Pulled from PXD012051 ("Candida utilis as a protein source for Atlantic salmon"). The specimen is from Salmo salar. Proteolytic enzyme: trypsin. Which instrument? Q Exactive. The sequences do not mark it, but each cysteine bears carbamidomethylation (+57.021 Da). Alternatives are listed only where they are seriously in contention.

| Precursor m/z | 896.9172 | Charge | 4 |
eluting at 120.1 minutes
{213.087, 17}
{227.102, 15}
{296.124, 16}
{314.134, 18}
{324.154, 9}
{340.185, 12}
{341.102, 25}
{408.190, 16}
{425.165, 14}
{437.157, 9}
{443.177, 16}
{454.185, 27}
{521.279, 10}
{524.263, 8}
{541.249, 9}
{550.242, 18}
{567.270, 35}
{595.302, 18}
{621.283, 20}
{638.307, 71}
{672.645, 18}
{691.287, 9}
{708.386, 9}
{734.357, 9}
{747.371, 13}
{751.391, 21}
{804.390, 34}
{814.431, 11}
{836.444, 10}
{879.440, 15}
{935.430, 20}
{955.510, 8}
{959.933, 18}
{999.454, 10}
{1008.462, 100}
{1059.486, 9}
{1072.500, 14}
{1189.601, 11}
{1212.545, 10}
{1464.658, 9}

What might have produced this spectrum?
[Carbamyl]-HCILAIQPDTEFTPPELDASSFHMGPELCTK (90%)

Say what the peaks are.
213.087 PD internal; 227.102 PE internal; 296.124 PDT-H2O internal; 314.134 PDT internal; 324.154 PPE internal; 340.185 PEL internal; 341.102 b2; 408.190 y3; 443.177 PDTE internal; 454.185 b3; 521.279 y4; 567.270 b4; 638.307 b5; 672.645 y18³⁺; 691.287 PDTEFT internal; 747.371 y6; 751.391 b6; 804.390 y7; 879.440 b7; 935.430 y8; 959.933 y17²⁺; 999.454 y18-H2O²⁺; 1008.462 y18²⁺; 1072.500 y9; 1464.658 y13

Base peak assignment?
The peak at m/z 1008.462 is assigned to y18²⁺, which represents the last 18 residues (PPELDASSFHMGPELCTK), charge 2+.

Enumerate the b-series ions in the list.
b2, b3, b4, b5, b6 and b7.